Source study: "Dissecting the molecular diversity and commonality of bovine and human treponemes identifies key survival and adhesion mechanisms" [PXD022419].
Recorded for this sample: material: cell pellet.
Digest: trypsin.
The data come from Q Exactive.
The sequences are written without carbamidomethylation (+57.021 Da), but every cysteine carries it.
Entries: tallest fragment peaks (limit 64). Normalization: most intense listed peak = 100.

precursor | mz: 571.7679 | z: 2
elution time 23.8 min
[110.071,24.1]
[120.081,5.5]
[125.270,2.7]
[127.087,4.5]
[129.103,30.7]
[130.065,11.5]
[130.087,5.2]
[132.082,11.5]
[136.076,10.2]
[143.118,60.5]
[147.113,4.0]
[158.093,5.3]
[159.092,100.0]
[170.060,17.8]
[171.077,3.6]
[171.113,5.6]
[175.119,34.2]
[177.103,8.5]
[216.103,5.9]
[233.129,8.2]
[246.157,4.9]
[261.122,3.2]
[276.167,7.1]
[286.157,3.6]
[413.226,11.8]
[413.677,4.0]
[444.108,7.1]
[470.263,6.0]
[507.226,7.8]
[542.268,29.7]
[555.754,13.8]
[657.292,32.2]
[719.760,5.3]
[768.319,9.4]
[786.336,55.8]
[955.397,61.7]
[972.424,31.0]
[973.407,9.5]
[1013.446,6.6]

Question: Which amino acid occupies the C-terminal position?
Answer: It is arginine (R).

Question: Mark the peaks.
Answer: imm(H) (110.07); a2 (143.12); y1-NH3 (158.09); imm(W) (159.09); b2 (171.11); y1 (175.12); y2 (276.17); VW internal (286.16); y3 (413.23); y4 (542.27); y5 (657.29); y6 (786.34); y7-NH3 (955.40); y7 (972.42)

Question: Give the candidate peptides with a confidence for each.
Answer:
- AVWEDEHTR, very strong

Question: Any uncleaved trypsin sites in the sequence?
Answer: None were missed.

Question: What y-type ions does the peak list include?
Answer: y1, y2, y3, y4, y5, y6 and y7.

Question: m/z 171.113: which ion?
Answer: The peak at m/z 171.113 is b2: the first 2 residues (AV), charge 1+.

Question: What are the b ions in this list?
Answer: b2.